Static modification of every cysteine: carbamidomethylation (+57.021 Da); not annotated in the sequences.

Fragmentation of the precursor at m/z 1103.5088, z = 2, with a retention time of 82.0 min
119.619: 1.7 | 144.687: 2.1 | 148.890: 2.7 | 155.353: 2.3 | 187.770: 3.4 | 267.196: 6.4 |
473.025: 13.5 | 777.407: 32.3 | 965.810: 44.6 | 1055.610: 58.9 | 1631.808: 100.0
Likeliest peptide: DGGDTEYNPSDPEIIDLLSR, probability 60%
Observed mass: 2205.003 Da
Interpreted peaks: 1055.610 is y9; 1631.808 is y14

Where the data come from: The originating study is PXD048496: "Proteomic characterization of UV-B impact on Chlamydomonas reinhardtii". Sampled organism(s): Chlamydomonas reinhardtii. Sample conditions: material: cells, membrane-enriched pellet; treatment: control (UV-B blocked); time: 16 h; medium: High Salt Medium. The digesting enzyme was trypsin. Measured on Q Exactive HF.